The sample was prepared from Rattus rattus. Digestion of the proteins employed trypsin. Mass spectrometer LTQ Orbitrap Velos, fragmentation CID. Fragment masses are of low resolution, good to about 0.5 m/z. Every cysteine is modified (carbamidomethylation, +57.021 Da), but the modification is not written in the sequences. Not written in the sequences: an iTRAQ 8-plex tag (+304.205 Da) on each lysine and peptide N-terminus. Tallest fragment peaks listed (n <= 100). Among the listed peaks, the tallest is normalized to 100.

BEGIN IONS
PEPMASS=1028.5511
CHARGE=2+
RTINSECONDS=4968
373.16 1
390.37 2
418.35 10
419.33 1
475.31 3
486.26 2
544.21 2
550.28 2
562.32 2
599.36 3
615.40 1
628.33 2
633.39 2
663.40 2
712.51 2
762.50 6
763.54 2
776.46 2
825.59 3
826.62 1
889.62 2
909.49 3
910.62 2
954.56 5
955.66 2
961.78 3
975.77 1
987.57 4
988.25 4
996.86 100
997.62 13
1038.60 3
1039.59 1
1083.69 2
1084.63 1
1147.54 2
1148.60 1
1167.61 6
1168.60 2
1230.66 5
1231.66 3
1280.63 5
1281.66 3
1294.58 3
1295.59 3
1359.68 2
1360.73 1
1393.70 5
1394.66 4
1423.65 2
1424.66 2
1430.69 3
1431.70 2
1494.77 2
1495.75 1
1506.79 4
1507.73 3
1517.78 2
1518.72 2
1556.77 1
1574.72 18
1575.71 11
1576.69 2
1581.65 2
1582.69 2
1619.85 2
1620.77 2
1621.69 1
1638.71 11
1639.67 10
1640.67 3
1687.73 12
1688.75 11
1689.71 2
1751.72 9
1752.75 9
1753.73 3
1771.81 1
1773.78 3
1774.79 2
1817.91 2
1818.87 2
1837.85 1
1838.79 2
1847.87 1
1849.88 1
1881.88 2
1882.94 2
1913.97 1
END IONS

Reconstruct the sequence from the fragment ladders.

Precursor m/z 1028.5511 at 2+ works out to 2055.088 Da neutral mass.

y ions, from the C-terminus, starting at water plus a proton (19.018):
y ion 663.40: +644.38 = a gap (residues unknown)
y ion 889.62: +226.22 = tentatively E + P, or L/I + L/I, order unknown
y ion 1147.54: +257.92 = maybe E + E
y ion 1294.58: +147.04 = F
y ion 1423.65: +129.07 = E
y ion 1638.71: +215.06 = tentatively N + T, or Q + S, order unknown
End of the y ladder to MH+: 417.38 = L/I with the terminal +304.21

Here is the b series, read from the N-terminus and starting from a proton (1.007):
b1 418.35: +417.34 = L/I with the terminal +304.21
b2 475.31: +56.96 = G
b3 562.32: +87.01 = S
b5 762.50: +200.18 = tentatively A + E, or L/I + S, or T + V, order unknown
b6 909.49: +146.99 = F
b7 1038.60: +129.11 = E
b8 1167.61: +129.01 = E
b9 1280.63: +113.02 = L/I
b10 1393.70: +113.07 = L/I
b11 1506.79: +113.09 = L/I
b12 1619.85: +113.06 = L/I
b14 1881.88: +262.03 = tentatively D + F, or D + M(+15.99), or M + M, or V + Y, order unknown
From the last b ion to the whole peptide (MH+, less water): 156.20 = R

Between the cleavages of b 562.32 and y 1423.65, by the precursor mass: 71.13 = A

Result: LGSAEFEELLLL<gap 262.03>R, incomplete where a mass is shown. Leu and Ile weigh the same, so both are written L.

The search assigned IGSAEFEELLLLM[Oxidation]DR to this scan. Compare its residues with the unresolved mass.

The gap of 262.03 is M[Oxidation]D, calculated 262.062.
Calculated mass 2055.086 Da; observed 2055.088 Da.

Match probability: 99%
Peak assignments:
663.40	y5
889.62	y7 +LL
1147.54	y9 +EE
1294.58	y10 +F
1423.65	y11 +E
712.51	y11 2+
1638.71	y14 +GSA
418.35	b1 +I
475.31	b2 +G
562.32	b3 +S
762.50	b5 +AE
909.49	b6 +F
1038.60	b7 +E
1167.61	b8 +E
1280.63	b9 +L
1393.70	b10 +L
1506.79	b11 +L
1619.85	b12 +L
1881.88	b14 +M[Oxidation]D
390.37	a1
419.33	b1 iso1
763.54	b5 iso1
910.62	b6 iso1
1039.59	b7 iso1
1148.60	y9 iso1
1168.60	b8 iso1
1281.66	b9 iso1
1295.59	y10 iso1
1394.66	b10 iso1
1424.66	y11 iso1
1507.73	b11 iso1
1639.67	y14 iso1
1882.94	b14 iso1